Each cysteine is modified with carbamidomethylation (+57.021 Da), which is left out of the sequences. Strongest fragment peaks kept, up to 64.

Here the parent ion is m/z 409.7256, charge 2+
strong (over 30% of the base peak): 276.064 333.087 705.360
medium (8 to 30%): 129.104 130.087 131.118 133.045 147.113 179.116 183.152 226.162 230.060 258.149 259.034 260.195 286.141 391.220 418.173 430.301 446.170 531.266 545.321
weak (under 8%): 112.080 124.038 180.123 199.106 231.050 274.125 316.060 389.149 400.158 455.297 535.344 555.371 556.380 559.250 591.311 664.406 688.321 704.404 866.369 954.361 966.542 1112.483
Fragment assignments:
ion	m/z
y1	147.113
y2	260.195
y4	430.301
y6	705.360
b2	274.125
b3	389.149
b4	446.170
b5	559.250
y1-NH3	130.087
a4	418.173
internal DGI	286.141
internal CDG	333.087
Ranking: {"ICDGILK": "99%"}
Theoretical neutral mass: 817.4368 Da
Error: -0.2 ppm
Stretches of unproven order: none

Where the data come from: Recorded for this sample: organism: Hordeum vulgare; strain: Golden Promise; material: embryo; extract: phosphopeptide enrichment (HAMMOC, titania). The proteins had been digested by trypsin. Measurements were performed with TripleTOF 5600 as the instrument.